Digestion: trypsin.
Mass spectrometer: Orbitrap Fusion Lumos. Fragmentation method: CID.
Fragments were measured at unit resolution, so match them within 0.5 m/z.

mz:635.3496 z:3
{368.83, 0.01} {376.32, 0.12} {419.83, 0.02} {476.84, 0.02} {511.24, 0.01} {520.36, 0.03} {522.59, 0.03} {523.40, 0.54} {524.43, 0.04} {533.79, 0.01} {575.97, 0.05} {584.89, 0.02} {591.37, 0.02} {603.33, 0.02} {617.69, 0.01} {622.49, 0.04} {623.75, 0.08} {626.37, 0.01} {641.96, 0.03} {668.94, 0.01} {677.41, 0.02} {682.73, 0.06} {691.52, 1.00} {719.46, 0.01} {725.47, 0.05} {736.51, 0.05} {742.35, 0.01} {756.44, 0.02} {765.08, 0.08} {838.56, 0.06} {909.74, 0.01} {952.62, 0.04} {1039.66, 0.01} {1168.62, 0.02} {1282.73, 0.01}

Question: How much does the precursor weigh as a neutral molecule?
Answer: 1903.027 Da; that is (m/z − 1.00728) times 3.

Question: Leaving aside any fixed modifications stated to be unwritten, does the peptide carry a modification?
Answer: Yes - a TMT 6/10/11-plex tag on the N-terminus and a TMT 6/10/11-plex tag on K13.

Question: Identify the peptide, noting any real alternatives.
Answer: [TMT6plex]-SGFGFINSENVFK[TMT6plex]
Reliability: 0.99

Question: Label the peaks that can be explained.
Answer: {"y1": 376.32, "y2": 523.40, "y3": 622.49, "y4": 736.51, "b5": 725.47, "b6": 838.56, "b6^2+": 419.83, "b8": 1039.66, "b8^2+": 520.36, "b9": 1168.62, "b9^2+": 584.89, "b10": 1282.73, "b10^2+": 641.96, "b11^2+": 691.52, "b12^2+": 765.08, "b9-H2O^2+": 575.97, "y2 M+1": 524.43}

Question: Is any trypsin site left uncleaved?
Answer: It has none.

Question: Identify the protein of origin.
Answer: Replication factor C subunit 2 (RFC2, P35250), residues 241 to 253.

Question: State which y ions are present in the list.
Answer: y1, y2, y3 and y4.

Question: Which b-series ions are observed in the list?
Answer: b5, b6, b8, b9, b10, b11 and b12.